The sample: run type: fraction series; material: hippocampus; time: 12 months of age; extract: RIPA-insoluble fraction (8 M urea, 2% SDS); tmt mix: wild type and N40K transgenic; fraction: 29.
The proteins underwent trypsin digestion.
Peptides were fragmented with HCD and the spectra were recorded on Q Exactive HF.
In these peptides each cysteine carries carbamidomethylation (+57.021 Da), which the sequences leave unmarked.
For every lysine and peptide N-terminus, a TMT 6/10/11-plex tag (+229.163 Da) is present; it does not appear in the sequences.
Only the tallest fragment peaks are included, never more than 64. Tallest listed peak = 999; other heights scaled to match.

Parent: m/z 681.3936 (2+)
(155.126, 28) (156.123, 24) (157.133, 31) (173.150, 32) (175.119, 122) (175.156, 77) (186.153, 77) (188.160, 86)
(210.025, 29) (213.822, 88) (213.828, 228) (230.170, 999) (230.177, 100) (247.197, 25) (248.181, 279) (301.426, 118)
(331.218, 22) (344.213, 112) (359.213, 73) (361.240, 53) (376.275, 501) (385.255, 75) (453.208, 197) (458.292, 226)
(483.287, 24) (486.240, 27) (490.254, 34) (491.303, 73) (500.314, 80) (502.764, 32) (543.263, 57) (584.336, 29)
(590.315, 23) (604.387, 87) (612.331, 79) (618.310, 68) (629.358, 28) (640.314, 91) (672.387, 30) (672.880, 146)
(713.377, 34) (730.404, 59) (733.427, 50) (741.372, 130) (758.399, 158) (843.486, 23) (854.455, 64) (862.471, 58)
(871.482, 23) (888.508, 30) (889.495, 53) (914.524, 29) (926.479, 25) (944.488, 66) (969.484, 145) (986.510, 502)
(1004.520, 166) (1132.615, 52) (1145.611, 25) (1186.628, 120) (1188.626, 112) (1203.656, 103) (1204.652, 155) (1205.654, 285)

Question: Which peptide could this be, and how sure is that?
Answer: NREELDK [99%]

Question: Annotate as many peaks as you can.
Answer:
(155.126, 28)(unknown) (156.123, 24)(unknown) (157.133, 31)(unknown) (173.150, 32)(unknown) (175.119, 122)(unknown) (175.156, 77)(unknown) (186.153, 77)(unknown) (188.160, 86)(unknown)
(210.025, 29)(unknown) (213.822, 88)(unknown) (213.828, 228)(unknown) (230.170, 999)(intact tag) (230.177, 100)(unknown) (247.197, 25)(unknown) (248.181, 279)(unknown) (301.426, 118)(unknown)
(331.218, 22)(unknown) (344.213, 112)(b1) (359.213, 73)(unknown) (361.240, 53)(unknown) (376.275, 501)(y1) (385.255, 75)(unknown) (453.208, 197)(unknown) (458.292, 226)(unknown)
(483.287, 24)(b2-NH3) (486.240, 27)(unknown) (490.254, 34)(unknown) (491.303, 73)(y2) (500.314, 80)(b2) (502.764, 32)(unknown) (543.263, 57)(unknown) (584.336, 29)(unknown)
(590.315, 23)(unknown) (604.387, 87)(y3) (612.331, 79)(b3-NH3) (618.310, 68)(unknown) (629.358, 28)(b3) (640.314, 91)(unknown) (672.387, 30)(p-H2O++) (672.880, 146)(p-NH3++)
(713.377, 34)(unknown) (730.404, 59)(a4) (733.427, 50)(y4) (741.372, 130)(b4-NH3) (758.399, 158)(b4) (843.486, 23)(a5) (854.455, 64)(b5-NH3) (862.471, 58)(y5)
(871.482, 23)(b5) (888.508, 30)(unknown) (889.495, 53)(unknown) (914.524, 29)(unknown) (926.479, 25)(unknown) (944.488, 66)(unknown) (969.484, 145)(b6-NH3) (986.510, 502)(b6)
(1004.520, 166)(unknown) (1132.615, 52)(unknown) (1145.611, 25)(unknown) (1186.628, 120)(unknown) (1188.626, 112)(unknown) (1203.656, 103)(unknown) (1204.652, 155)(unknown) (1205.654, 285)(unknown)

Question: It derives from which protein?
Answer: Keratin, type I cytoskeletal 18 (Krt18, P05784), residues 256 to 262 (shared; other genes: 1).

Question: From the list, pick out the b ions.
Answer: b1, b2, b3, b4, b5 and b6.

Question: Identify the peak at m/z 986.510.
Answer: The signal at m/z 986.510 corresponds to b6, namely the first 6 residues (NREELD), charge 1+.

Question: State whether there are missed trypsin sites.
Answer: The count is 1, after R2.